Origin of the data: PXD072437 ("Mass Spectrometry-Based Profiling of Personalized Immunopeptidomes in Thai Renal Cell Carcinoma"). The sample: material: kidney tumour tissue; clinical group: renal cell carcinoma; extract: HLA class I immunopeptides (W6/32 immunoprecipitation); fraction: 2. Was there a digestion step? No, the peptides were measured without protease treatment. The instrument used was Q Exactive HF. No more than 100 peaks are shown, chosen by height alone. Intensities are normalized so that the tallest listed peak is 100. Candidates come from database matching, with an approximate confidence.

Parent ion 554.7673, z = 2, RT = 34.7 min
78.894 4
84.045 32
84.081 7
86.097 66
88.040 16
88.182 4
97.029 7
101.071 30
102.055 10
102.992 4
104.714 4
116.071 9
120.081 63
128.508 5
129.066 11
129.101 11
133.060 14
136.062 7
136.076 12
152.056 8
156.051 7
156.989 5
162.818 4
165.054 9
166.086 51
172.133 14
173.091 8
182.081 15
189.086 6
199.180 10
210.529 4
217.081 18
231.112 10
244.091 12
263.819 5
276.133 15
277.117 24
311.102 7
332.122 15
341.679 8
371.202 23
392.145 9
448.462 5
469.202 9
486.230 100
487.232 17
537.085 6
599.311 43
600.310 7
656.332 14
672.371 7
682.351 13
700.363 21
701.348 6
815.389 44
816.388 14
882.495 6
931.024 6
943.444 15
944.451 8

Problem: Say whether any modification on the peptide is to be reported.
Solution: No, nothing to report.

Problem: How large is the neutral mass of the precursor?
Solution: 1107.520 Da, from (m/z − 1.00728) × 2.

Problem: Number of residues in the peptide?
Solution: The peptide is 11 residues long.

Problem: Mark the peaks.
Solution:
- 86.10: imm L/I
- 88.04: imm D
- 101.07: internal-GA-CO
- 120.08: imm F
- 129.07: internal-GA
- 166.09: y1
- 189.09: internal-TD-CO
- 217.08: internal-TD
- 244.09: internal-DGA
- 276.13: y3-H2O
- 469.20: b5-NH3
- 486.23: b5
- 487.23: b5 iso1
- 599.31: b6
- 600.31: b6 iso1
- 682.35: b7-H2O
- 700.36: b7
- 815.39: b8
- 816.39: b8 iso1
- 943.44: b10
- 944.45: b10 iso1

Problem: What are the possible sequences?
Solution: SNGLNITDGAF 99%

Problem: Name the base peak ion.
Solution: m/z: 486.230 | Ion: b5 | Description: the first 5 residues (SNGLN), charge 1+

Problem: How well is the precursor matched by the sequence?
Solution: A theoretical m/z of 554.7671 puts the error at +0.4 ppm.

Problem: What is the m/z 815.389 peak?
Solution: What appears at m/z 815.389 is b8, namely the first 8 residues (SNGLNITD), charge 1+.